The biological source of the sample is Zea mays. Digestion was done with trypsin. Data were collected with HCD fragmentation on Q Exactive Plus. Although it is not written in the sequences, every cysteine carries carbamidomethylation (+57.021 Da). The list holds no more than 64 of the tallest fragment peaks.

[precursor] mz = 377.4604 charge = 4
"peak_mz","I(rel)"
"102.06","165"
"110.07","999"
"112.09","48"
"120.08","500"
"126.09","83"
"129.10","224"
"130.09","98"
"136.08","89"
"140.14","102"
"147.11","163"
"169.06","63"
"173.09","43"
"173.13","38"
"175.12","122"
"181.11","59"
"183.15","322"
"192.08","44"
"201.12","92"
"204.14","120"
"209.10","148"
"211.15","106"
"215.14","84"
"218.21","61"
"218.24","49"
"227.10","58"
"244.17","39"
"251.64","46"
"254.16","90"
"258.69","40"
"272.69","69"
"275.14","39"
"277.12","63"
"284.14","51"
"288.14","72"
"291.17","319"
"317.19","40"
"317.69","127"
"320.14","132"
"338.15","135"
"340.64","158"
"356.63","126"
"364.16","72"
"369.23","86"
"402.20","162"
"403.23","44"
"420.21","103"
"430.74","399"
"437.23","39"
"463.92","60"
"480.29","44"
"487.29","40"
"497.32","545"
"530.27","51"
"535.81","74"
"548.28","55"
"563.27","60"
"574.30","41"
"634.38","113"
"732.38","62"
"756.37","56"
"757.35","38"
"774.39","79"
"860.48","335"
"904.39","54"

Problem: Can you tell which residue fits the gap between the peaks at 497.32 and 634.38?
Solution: The observed gap, 137.06, agrees with the residue mass of histidine (H), 137.06.

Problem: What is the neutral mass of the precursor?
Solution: 1505.812 Da, from (m/z − 1.00728) × 4.

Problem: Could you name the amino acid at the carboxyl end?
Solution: Lysine, K.

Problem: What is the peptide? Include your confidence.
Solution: {"VEAHPIPEHPRPK": "99%"}

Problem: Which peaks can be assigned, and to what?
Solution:
y1 147.11
y2 244.17
y4 497.32
y5 634.38
y5++ 317.69
y7 860.48
y7++ 430.74
y8++ 487.29
y9++ 535.81
y10+++ 403.23
b8++ 437.23
y1-H2O 129.10
y1-NH3 130.09
y4-NH3 480.29
a2 201.12
internal-EAH-H2O 320.14
internal-EAH 338.15
internal-PEH 364.16
internal-PIPEH 574.30
immonium E 102.06
immonium H 110.07
immonium R-NH3 112.09